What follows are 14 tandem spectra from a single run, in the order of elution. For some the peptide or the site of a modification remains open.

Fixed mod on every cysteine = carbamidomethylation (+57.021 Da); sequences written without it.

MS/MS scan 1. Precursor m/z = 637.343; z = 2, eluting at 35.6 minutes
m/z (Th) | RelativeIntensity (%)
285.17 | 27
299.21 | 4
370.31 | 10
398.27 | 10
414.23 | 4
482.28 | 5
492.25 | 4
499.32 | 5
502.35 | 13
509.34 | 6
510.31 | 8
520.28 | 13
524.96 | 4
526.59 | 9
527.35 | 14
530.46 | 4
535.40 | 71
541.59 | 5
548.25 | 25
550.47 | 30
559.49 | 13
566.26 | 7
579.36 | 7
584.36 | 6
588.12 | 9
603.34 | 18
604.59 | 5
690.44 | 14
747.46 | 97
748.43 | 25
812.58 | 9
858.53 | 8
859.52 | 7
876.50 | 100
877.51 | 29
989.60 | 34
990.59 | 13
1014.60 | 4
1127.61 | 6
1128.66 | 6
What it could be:
1. VGQIEGSTGNAIK 0.99
Molecular formula: C53H92N16O20; Calculated mass: 1272.6674 Da; Intensity explained: 74%; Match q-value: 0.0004
Assignments: 876.50 y(9) | 747.46 y(8) | 989.60 y(10) | 550.47 y(11)-H2O++ | 877.51 y(9) isotope | 285.17 b(3) | 748.43 y(8) isotope | 603.34 y(6) | 690.44 y(7) | 527.35 b(5) | 502.35 y(5) | 990.59 y(10) isotope | 559.49 y(11)++ | 370.31 a(4) | 398.27 b(4) | 588.12 y(12)++ | 510.31 b(5)-NH3 | 858.53 y(9)-H2O | 566.26 b(6)-H2O | 509.34 b(5)-H2O | 1127.61 b(12) | 584.36 b(6) | 499.32 a(5) | 1014.60 b(11)

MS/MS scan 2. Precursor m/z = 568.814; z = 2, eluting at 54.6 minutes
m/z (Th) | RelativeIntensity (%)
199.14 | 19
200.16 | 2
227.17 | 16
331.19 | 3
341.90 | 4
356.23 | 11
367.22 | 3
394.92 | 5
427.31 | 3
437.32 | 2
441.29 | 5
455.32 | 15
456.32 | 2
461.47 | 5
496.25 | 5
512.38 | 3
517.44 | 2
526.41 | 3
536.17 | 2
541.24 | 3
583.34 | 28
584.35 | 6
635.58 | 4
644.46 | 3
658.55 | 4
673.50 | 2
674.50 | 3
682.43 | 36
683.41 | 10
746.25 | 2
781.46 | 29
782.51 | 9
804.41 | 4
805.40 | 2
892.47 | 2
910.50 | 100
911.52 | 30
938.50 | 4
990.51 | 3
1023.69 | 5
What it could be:
1. IIEVVSEGYK 0.50
2. ILEVVSEGYK 0.50
Assignments (first sequence): 910.50 y(8) | 682.43 y(6) | 911.52 y(8) isotope | 781.46 y(7) | 583.34 y(5) | 199.14 a(2) | 227.17 b(2) | 455.32 b(4) | 356.23 b(3) | 683.41 y(6) isotope | 782.51 y(7) isotope | 584.35 y(5) isotope | 496.25 y(4) | 1023.69 y(9) | 341.90 y(6)++ | 367.22 y(3) | 427.31 a(4) | 990.51 b(9) | 512.38 y(9)++ | 526.41 a(5) | 892.47 y(8)-H2O | 456.32 b(4) isotope | 437.32 b(4)-H2O

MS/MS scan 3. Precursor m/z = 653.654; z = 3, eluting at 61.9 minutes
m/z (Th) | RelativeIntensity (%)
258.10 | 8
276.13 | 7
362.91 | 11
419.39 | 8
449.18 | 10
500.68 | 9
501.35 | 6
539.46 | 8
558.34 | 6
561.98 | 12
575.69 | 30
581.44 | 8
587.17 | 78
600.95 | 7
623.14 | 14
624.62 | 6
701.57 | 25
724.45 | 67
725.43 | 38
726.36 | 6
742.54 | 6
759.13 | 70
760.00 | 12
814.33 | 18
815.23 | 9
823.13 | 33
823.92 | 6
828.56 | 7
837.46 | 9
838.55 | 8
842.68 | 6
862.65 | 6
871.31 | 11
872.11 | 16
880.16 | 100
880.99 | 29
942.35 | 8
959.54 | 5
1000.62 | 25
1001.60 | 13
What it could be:
1. SLNQDSNSIYIPHVDEK 0.99
Molecular formula: C84H131N23O31; Calculated mass: 1957.9381 Da; Intensity explained: 71%; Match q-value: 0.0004
Assignments: 880.16 y(15)++ | 587.17 y(15)+++ | 759.13 y(13)++ | 724.45 y(6) | 725.43 y(6) isotope | 823.13 y(14)++ | 701.57 y(12)++ | 1000.62 y(8) | 1001.60 y(8) isotope | 561.98 b(10)++ | 362.91 y(6)++ | 837.46 y(7) | 500.68 y(8)++ or y(13)-H2O+++ | 419.39 y(7)++ | 258.10 y(2)-H2O | 600.95 y(10)++ | 276.13 y(2) | 842.68 b(15)++ | 558.34 b(5) | 959.54 b(9)

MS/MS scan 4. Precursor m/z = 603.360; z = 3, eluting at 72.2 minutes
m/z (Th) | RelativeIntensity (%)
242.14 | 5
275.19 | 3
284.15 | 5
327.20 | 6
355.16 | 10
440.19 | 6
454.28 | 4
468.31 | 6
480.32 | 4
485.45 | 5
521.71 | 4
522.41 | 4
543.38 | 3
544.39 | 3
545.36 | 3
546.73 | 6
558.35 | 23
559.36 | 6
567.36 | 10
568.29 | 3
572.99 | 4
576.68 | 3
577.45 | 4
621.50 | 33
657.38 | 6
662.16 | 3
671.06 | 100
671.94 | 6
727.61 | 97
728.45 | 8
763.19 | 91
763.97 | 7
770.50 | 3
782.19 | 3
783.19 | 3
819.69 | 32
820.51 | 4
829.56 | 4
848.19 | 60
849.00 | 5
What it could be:
1. IGLAIVAQSNALVPADKK 0.99
Molecular formula: C81H142N22O24; Calculated mass: 1807.0567 Da; Intensity explained: 84%; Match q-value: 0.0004
Assignments: 671.06 y(13)++ | 727.61 y(14)++ | 763.19 y(15)++ | 848.19 y(17)++ | 621.50 y(12)++ | 819.69 y(16)++ | 558.35 y(5) | 355.16 b(4) | 567.36 b(6) | 327.20 a(4) | 559.36 y(5) isotope | 468.31 b(5) | 657.38 y(6) | 284.15 b(3) | 521.71 y(10)++ | 770.50 y(7) | 568.29 b(6) isotope | 275.19 y(2)

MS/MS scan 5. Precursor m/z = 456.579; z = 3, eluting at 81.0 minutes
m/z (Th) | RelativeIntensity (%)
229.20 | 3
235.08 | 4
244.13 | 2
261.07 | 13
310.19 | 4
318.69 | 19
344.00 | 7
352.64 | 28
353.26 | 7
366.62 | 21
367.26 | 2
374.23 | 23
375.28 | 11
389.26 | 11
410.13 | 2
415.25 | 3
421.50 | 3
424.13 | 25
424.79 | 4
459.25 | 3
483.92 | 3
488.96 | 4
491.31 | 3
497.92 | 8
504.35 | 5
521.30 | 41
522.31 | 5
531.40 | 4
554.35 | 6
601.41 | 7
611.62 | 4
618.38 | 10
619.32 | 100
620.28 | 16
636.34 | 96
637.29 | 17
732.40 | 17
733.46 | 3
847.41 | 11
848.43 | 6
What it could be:
1. KFIDDIDFLNK 0.99
Molecular formula: C64H98N14O19; Calculated mass: 1366.7133 Da; Intensity explained: 68%; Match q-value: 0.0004
Assignments: 619.32 b(5) | 636.34 y(5) | 521.30 y(4) | 374.23 y(3) | 318.69 y(5)++ | 637.29 y(5) isotope | 732.40 b(6) | 261.07 y(2) | 847.41 b(7) | 389.26 b(3) | 497.92 b(8)++ | 554.35 b(9)++ | 848.43 b(7) isotope | 522.31 y(4) isotope | 733.46 b(6) isotope | 415.25 b(7)-H2O++ | 244.13 y(2)-NH3

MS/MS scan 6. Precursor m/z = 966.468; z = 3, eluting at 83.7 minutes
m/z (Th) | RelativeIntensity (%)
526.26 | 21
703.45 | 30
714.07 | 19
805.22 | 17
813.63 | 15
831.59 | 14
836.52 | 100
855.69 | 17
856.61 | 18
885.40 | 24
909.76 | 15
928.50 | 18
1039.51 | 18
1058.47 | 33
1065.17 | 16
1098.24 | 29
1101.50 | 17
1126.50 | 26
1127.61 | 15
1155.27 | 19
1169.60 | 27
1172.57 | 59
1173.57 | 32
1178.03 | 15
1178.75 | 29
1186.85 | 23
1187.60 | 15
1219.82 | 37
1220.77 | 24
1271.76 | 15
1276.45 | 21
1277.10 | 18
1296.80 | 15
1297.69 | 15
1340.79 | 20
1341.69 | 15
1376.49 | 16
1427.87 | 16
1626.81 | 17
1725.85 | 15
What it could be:
1. LSNPNPFDGNIQEAEVNLNQNEIEAK 0.90
Molecular formula: C123H193N35O46; Calculated mass: 2896.3839 Da; Intensity explained: 55%; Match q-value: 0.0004
Assignments: 1172.57 y(10) | 1219.82 b(22)++ | 1058.47 y(9) | 1173.57 y(10) isotope | 703.45 y(6) | 1098.24 b(20)++ | 1169.60 b(11) | 885.40 b(8) | 1186.85 y(21)++ | 526.26 b(5) | 1276.45 b(23)++ | 1340.79 b(24)++ | 1155.27 b(21)++ | 714.07 b(13)++ | 1039.51 b(10)-NH3 | 928.50 y(8)-NH3 | 1626.81 b(15) | 1376.49 b(25)++ | 1725.85 b(16) | 1178.03 y(21)-NH3++ or y(21)-H2O++ | 1271.76 y(11)

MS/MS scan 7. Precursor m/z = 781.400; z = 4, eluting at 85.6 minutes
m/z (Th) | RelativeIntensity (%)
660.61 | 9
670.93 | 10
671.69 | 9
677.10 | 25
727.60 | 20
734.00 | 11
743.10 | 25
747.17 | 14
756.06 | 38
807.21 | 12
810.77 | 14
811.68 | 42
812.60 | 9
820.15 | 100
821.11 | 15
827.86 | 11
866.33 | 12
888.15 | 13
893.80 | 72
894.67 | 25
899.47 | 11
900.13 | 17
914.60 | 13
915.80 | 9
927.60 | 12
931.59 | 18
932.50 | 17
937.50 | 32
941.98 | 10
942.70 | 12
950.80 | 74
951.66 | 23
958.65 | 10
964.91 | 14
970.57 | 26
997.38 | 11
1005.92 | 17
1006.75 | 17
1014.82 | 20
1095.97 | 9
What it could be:
1. LTVLTDSDSYQNFQGTAQIITVSHQIDK 0.90
Molecular formula: C136H216N36O48; Calculated mass: 3121.5568 Da; Intensity explained: 47%; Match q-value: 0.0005
Assignments: 820.15 y(15)++ | 950.80 y(17)++ | 893.80 y(16)++ | 756.06 y(14)++ | 937.50 y(25)+++ | 677.10 y(12)++ or y(18)+++ | 727.60 y(6) or y(13)++ | 1014.82 y(18)++ | 927.60 y(8) | 807.21 b(14)++

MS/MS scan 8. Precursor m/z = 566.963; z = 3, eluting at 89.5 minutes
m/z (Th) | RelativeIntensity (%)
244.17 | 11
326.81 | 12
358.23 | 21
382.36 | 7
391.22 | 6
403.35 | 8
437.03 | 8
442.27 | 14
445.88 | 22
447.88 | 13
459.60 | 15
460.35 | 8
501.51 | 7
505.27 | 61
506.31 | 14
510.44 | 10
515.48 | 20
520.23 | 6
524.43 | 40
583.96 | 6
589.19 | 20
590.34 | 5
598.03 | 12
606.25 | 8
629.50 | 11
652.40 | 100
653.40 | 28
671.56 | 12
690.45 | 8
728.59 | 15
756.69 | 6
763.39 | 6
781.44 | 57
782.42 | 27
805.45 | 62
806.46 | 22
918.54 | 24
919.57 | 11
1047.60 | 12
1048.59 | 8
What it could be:
1. KAEIFTDIEFFNPK 0.99
Molecular formula: C81H119N17O23; Calculated mass: 1697.8665 Da; Intensity explained: 85%; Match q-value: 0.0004
Assignments: 652.40 y(5) | 805.45 b(7) | 505.27 y(4) | 781.44 y(6) | 524.43 b(9)++ | 653.40 y(5) isotope | 782.42 y(6) isotope | 918.54 b(8) | 806.46 b(7) isotope | 358.23 y(3) | 515.48 b(9)-H2O++ | 728.59 b(12)++ | 459.60 b(8)++ | 506.31 y(4) isotope | 442.27 b(4) | 447.88 y(7)++ | 1047.60 b(9) | 671.56 b(11)++ | 326.81 y(5)++ | 598.03 b(10)++ | 244.17 y(2) | 919.57 b(8) isotope | 629.50 y(10)++ | 690.45 b(6) | 403.35 b(7)++ | 1048.59 b(9) isotope | 763.39 y(6)-H2O | 391.22 y(6)++

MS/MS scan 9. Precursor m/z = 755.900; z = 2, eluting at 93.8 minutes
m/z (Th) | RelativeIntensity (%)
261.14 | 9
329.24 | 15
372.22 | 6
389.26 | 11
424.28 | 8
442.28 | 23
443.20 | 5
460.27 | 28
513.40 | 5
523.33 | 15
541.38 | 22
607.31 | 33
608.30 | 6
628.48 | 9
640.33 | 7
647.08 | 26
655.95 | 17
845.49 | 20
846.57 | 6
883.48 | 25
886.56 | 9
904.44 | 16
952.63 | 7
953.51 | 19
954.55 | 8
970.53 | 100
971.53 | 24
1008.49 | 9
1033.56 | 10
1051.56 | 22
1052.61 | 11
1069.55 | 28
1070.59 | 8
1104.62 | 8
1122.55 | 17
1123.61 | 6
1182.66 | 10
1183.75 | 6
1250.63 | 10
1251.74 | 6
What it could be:
1. SIQLVSEFFAQNK 0.99
Molecular formula: C69H107N17O21; Calculated mass: 1509.7827 Da; Intensity explained: 88%; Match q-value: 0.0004
Assignments: 970.53 y(8) | 607.31 y(5) | 460.27 y(4) | 1069.55 y(9) | 647.08 y(11)-H2O++ | 883.48 y(7) | 971.53 y(8) isotope | 1051.56 b(9) | 541.38 b(5) | 953.51 y(8)-NH3 | 1122.55 b(10) | 655.95 y(11)++ | 904.44 b(8) | 329.24 b(3) | 523.33 b(5)-H2O | 1052.61 b(9) isotope | 389.26 y(3) | 1250.63 b(11) | 1033.56 b(9)-H2O | 1182.66 y(10) | 261.14 y(2) | 886.56 b(8)-H2O | 628.48 b(6) | 424.28 b(4)-H2O | 1070.59 y(9) isotope | 1104.62 b(10)-H2O | 954.55 y(8)-NH3 isotope | 608.30 y(5) isotope | 1251.74 b(11) isotope | 1123.61 b(10) isotope | 372.22 y(3)-NH3 | 1183.75 y(10) isotope | 513.40 a(5)

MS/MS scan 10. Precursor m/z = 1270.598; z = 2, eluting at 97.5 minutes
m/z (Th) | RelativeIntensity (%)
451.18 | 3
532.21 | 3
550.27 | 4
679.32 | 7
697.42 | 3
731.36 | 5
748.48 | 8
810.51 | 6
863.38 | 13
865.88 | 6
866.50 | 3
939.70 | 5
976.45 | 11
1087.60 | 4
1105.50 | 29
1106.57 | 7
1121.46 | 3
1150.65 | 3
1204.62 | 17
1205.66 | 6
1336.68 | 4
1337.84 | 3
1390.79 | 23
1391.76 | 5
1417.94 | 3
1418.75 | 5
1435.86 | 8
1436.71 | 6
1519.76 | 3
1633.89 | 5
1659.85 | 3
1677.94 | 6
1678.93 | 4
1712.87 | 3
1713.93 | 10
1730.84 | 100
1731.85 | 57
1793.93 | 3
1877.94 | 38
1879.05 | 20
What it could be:
1. AVEISYFPNEWVELDQENTEK 0.99
Molecular formula: C114H166N26O40; Calculated mass: 2539.1755 Da; Intensity explained: 93%; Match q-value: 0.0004
Assignments: 1730.84 y(14) | 1731.85 y(14) isotope | 1877.94 y(15) | 1105.50 y(9) | 1390.79 y(11) | 1879.05 y(15) isotope | 1204.62 y(10) | 863.38 y(7) | 976.45 y(8) | 1713.93 y(14)-NH3 | 1435.86 b(12) | 748.48 y(6) | 1106.57 y(9) isotope | 1677.94 b(14) | 865.88 y(14)++ | 810.51 b(7) | 1436.71 b(12) isotope | 1205.66 y(10) isotope | 1391.76 y(11) isotope | 731.36 y(6)-NH3 | 939.70 y(15)++ | 1418.75 b(12)-NH3 | 1633.89 y(13) | 1678.93 b(14) isotope | 1336.68 b(11) | 1087.60 y(9)-H2O | 1712.87 y(14)-H2O | 1337.84 b(11) isotope | 1417.94 b(12)-H2O | 1659.85 b(14)-H2O | 1150.65 b(10) | 1519.76 y(12)

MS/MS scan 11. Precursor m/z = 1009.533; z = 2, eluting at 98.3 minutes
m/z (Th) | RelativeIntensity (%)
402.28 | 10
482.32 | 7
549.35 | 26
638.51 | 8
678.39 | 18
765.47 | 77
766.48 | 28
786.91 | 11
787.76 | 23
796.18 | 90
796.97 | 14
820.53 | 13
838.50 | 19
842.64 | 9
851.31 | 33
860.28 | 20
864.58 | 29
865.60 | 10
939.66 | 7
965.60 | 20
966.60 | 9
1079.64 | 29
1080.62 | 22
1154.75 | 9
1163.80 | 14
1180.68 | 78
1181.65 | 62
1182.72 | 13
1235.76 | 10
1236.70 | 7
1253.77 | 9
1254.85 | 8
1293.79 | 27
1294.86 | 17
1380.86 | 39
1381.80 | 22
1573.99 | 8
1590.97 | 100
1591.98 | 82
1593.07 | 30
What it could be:
1. DALQPLSITNTVSEFNIR 0.99
Molecular formula: C88H144N24O30; Calculated mass: 2017.0480 Da; Intensity explained: 85%; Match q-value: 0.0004
Assignments: 1590.97 y(14) | 796.18 y(14)++ | 1591.98 y(14) isotope | 1180.68 y(10) | 765.47 y(6) | 1181.65 y(10) isotope | 1380.86 y(12) | 1079.64 y(9) | 864.58 y(7) | 766.48 y(6) isotope | 1293.79 y(11) | 549.35 y(4) | 1080.62 y(9) isotope | 1381.80 y(12) isotope | 965.60 y(8) | 860.28 y(15)++ | 838.50 b(8) | 678.39 y(5) | 1294.86 y(11) isotope | 820.53 b(8)-H2O | 1235.76 b(12)-H2O | 402.28 y(3) | 865.60 y(7) isotope | 1154.75 b(11) | 966.60 y(8) isotope | 1253.77 b(12) | 638.51 b(6) | 1254.85 b(12) isotope | 1573.99 y(14)-NH3 | 939.66 b(9)

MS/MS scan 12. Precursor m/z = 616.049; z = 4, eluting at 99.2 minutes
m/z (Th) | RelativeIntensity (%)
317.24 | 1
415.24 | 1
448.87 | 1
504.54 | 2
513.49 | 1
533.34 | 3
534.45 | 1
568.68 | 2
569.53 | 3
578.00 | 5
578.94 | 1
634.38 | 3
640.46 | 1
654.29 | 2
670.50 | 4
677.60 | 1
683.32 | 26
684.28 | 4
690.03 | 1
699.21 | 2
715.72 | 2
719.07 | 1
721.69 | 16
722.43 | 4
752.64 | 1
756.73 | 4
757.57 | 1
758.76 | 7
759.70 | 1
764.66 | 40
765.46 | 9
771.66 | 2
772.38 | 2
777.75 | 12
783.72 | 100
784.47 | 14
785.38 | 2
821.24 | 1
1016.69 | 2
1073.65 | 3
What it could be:
1. LGEDSRYEDEIEELLHSELGK 0.99
Molecular formula: C105H165N27O41; Calculated mass: 2460.1656 Da; Intensity explained: 38%; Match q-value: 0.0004
Assignments: 764.66 y(19)+++ | 683.32 y(17)+++ | 721.69 y(18)+++ | 777.75 y(20)-H2O+++ | 578.00 y(10)++ | 756.73 y(13)++ | 670.50 y(6) | 634.38 y(11)++

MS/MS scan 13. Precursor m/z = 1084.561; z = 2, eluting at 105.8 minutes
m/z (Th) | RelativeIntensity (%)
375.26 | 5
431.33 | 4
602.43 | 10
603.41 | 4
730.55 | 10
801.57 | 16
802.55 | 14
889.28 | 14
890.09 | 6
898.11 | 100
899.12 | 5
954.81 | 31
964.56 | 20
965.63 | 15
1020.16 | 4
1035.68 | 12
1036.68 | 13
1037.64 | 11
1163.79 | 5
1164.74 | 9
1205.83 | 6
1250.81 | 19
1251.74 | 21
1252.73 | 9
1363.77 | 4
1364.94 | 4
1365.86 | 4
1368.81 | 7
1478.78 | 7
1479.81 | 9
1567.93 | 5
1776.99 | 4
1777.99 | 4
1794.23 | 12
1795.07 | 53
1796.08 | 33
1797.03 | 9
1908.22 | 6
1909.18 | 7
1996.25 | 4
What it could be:
1. NFIPAFDISQAYAQNLISR 0.99
Molecular formula: C99H150N26O29; Calculated mass: 2167.1062 Da; Intensity explained: 26%; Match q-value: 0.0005
Assignments: 964.56 y(8) | 1250.81 y(11) | 801.57 y(7) | 965.63 y(8) isotope | 1035.68 y(9) | 1794.23 y(16) or b(16) | 602.43 y(5) | 730.55 y(6) | 1478.78 y(13) | 1163.79 y(10) | 1364.94 y(12) isotope | 1363.77 y(12) | 603.41 y(5) isotope

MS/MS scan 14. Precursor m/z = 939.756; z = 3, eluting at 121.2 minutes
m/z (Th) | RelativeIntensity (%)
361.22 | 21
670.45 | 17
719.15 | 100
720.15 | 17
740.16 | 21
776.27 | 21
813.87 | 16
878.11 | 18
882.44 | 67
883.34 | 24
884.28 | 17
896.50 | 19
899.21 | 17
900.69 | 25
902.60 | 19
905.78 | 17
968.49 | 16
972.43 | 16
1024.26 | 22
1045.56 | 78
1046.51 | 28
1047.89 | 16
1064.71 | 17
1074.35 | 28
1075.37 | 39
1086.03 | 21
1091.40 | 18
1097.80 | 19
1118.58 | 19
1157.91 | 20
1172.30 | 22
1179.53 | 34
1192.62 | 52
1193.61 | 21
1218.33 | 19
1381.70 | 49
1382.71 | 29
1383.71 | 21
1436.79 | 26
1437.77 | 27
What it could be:
1. LMNTPITFADYNPFFYYNEDWR 0.90
Molecular formula: C134H177N29O37S; Calculated mass: 2816.2581 Da; Intensity explained: 66%; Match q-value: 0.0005
Assignments: 719.15 y(5) or y(10)++ | 1045.56 y(7) | 882.44 y(6) | 1192.62 y(8) | 1381.70 b(12) | 1179.53 y(18)++ | 1382.71 b(12) isotope | 1046.51 y(7) isotope | 1074.35 y(16)++ | 1437.77 y(10) isotope | 1436.79 y(10) | 883.34 y(6) isotope | 1024.26 y(15)++ | 740.16 b(13)++ | 1193.61 y(8) isotope | 361.22 y(2) | 776.27 y(11)++ | 878.11 b(15)-H2O++ | 670.45 b(6) | 813.87 b(14)++ | 968.49 b(16)++

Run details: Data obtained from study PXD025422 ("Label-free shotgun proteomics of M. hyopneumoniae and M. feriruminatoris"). Species in the dataset: Mesomycoplasma hyopneumoniae 232 and Mycoplasma feriruminatoris. Conditions of this sample: strain: 232; material: cells; medium: Hayflick medium without glucose with 0.5% sodium pyruvate; time: 48 h growth. Peptides were generated by digestion with trypsin. Fragment spectra were generated by CID and measured on LTQ Orbitrap Velos. MS2 resolution: low (0.5 m/z tolerance).